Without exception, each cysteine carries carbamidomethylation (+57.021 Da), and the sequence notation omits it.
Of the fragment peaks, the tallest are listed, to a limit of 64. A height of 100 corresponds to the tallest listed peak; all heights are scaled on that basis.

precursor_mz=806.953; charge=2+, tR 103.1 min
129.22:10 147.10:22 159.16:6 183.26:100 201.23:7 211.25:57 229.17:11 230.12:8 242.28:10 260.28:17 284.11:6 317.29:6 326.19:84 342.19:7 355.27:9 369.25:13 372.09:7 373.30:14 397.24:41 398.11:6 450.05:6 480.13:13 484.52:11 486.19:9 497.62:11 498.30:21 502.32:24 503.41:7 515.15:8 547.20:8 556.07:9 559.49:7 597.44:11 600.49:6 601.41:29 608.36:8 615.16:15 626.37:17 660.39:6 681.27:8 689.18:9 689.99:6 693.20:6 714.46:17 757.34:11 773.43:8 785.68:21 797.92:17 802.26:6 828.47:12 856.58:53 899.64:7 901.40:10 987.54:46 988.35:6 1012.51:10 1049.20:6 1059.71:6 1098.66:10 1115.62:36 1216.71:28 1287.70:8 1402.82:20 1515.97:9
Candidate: PLDATQMAALVELLK - almost certain, 99%
Modified residues: none
Chemical formula: C72H125N17O22S
Share of listed intensity explained: 78%
Backbone bonds with an ion: 14 of 14
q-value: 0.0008
Marked peaks: {"a2": 183.26, "b3": 326.19, "b2": 211.25, "y8": 856.58, "y9": 987.54, "b4": 397.24, "y10": 1115.62, "y5": 601.41, "y11": 1216.71, "y4": 502.32, "y1": 147.10, "y7": 785.68, "b5": 498.30, "y13": 1402.82, "y2": 260.28, "y6": 714.46, "precursor-H2O++": 797.92, "b6": 626.37, "y3": 373.30, "b5-H2O": 480.13, "a4": 369.25, "b8": 828.47, "b7": 757.34, "y1-H2O": 129.22, "b10": 1012.51, "y2-H2O": 242.28, "y10-NH3": 1098.66, "y3-H2O": 355.27, "y14": 1515.97, "y12": 1287.70, "b6-H2O": 608.36, "b9": 899.64, "y4 iso1": 503.41, "y9 iso1": 988.35, "b4 iso1": 398.11}

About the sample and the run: Proteolysis: trypsin. Instrument of acquisition: Orbitrap Fusion Lumos. MS2 resolution: low (0.5 m/z tolerance).